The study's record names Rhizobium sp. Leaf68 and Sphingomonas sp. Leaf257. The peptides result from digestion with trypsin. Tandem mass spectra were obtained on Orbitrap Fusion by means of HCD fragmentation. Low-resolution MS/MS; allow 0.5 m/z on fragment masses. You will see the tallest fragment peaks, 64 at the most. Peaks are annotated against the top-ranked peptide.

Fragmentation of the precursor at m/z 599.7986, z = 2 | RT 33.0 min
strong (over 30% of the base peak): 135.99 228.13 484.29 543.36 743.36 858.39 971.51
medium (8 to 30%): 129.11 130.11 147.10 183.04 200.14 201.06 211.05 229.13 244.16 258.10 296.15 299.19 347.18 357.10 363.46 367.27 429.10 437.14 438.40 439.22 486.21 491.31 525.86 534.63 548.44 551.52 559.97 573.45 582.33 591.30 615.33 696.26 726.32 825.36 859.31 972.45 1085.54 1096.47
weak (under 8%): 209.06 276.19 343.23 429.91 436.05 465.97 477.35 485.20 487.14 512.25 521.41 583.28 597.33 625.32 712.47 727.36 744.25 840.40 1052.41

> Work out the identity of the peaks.
129.11 → y1-H2O
147.10 → y1
200.14 → a2
211.05 → b2-NH3
228.13 → b2
258.10 → y2-H2O
276.19 → y2
347.18 → y3
477.35 → y8-H2O²⁺
484.29 → y4
485.20 → y4 iso1
486.21 → y8²⁺
543.36 → y9²⁺
597.33 → y5-H2O
615.33 → y5
726.32 → y6-NH3
743.36 → y6
744.25 → y6 iso1
840.40 → y7-H2O
858.39 → y7
859.31 → y7 iso1
971.51 → y8
972.45 → y8 iso1
1052.41 → b9
1085.54 → y9

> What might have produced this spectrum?
LNLDQMHAEK
Confidence: 99%